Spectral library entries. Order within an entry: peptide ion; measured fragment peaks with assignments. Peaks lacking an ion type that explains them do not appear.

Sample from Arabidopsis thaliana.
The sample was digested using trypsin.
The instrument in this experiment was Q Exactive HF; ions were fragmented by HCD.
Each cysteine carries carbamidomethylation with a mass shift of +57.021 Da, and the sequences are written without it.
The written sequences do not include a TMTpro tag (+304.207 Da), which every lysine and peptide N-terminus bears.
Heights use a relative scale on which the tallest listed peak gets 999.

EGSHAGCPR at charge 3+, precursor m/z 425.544
- m/z 102.06: 32 = immonium E
- m/z 110.07: 999 = immonium H
- m/z 112.09: 59 = immonium R-NH3
- m/z 157.11: 14 = y1-H2O
- m/z 158.09: 85 = y1-NH3
- m/z 175.12: 205 = y1
- m/z 181.11: 22 = internal HA-CO
- m/z 197.10: 28 = internal SH-CO
- m/z 207.09: 12 = internal SH-H2O
- m/z 209.10: 35 = internal HA
- m/z 225.10: 16 = internal SH
- m/z 255.15: 245 = y2-NH3
- m/z 272.17: 82 = y2
- m/z 282.12: 13 = internal GSH
- m/z 289.10: 23 = internal AGC
- m/z 305.21: 153 = whole tag
- m/z 349.16: 56 = y6^2
- m/z 349.18: 18 = b4-H2O^2
- m/z 353.16: 13 = internal GSHA
- m/z 358.19: 48 = b4^2
- m/z 406.26: 25 = a1
- m/z 415.18: 21 = y3-NH3
- m/z 421.19: 16 = y8^2
- m/z 422.22: 17 = b6^2
- m/z 432.20: 30 = y3
- m/z 434.26: 92 = b1
- m/z 489.22: 349 = y4
- m/z 491.28: 136 = b2
- m/z 543.23: 21 = y5-NH3
- m/z 550.32: 152 = a3
- m/z 560.26: 529 = y5
- m/z 560.30: 88 = b3-H2O
- m/z 578.31: 322 = b3
- m/z 697.32: 65 = y6
- m/z 784.35: 24 = y7
- m/z 841.37: 100 = y8
Conf.: 90%

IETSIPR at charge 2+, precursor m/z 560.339
- m/z 102.06: 70 = immonium E
- m/z 112.09: 272 = immonium R-NH3
- m/z 157.11: 45 = y1-H2O
- m/z 158.09: 215 = y1-NH3
- m/z 175.12: 582 = y1
- m/z 254.16: 59 = y2-H2O
- m/z 255.15: 999 = y2-NH3
- m/z 272.17: 847 = y2
- m/z 300.12: 88 = internal ETS-H2O
- m/z 305.21: 240 = whole tag
- m/z 318.13: 37 = internal ETS
- m/z 368.23: 42 = y3-NH3
- m/z 385.26: 139 = y3
- m/z 390.30: 128 = a1
- m/z 418.30: 273 = b1
- m/z 472.29: 106 = y4
- m/z 547.34: 178 = b2
- m/z 555.32: 30 = y5-H2O
- m/z 573.34: 530 = y5
- m/z 630.38: 76 = b3-H2O
- m/z 648.39: 212 = b3
- m/z 702.38: 149 = y6
- m/z 707.43: 93 = a4
- m/z 717.41: 273 = b4-H2O
- m/z 735.42: 463 = b4
- m/z 820.51: 64 = a5
- m/z 830.49: 77 = b5-H2O
- m/z 848.50: 77 = b5
Conf.: 99%